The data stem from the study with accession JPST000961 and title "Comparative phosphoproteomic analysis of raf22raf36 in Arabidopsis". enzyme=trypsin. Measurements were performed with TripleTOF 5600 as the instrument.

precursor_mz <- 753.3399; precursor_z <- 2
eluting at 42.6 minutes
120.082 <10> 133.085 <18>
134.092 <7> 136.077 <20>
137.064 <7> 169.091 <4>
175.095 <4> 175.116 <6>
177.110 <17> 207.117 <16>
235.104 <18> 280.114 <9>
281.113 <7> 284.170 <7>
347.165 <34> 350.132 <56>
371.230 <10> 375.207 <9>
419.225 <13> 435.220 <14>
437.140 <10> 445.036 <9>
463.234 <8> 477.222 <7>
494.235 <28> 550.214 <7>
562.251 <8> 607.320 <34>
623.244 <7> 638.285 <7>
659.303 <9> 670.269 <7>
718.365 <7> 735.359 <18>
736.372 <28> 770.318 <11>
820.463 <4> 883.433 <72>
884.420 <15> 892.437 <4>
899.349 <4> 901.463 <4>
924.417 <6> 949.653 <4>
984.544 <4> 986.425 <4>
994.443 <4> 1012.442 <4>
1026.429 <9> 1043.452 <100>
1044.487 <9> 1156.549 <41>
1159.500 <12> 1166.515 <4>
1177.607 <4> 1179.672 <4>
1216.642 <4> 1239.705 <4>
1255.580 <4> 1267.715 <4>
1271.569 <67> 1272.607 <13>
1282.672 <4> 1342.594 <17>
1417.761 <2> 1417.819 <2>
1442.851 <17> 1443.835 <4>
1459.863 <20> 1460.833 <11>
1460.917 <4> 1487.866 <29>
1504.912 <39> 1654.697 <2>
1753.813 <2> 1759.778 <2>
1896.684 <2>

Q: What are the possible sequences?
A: YADLC[Carbamidomethyl]FELFGDR (confidence 99%)

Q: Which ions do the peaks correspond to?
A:
mz,ion
175.116,y1
347.165,y3
494.235,y4
607.320,y5
736.372,y6
883.433,y7
1043.452,y8
1156.549,y9
1271.569,y10
1342.594,y11
235.104,b2
350.132,b3
623.244,b5
770.318,b6
899.349,b7
1012.442,b8
1159.500,b9
718.365,y6-H2O
1026.429,y8-NH3
994.443,b8-H2O
207.117,a2
120.082,imm. F
136.077,imm. Y

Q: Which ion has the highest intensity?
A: That peak, m/z 1043.452, is y8: the last 8 residues (CFELFGDR), charge 1+.

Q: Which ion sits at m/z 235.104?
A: The identity of the m/z 235.104 peak is b2: the first 2 residues (YA), charge 1+.

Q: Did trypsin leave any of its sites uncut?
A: It has none.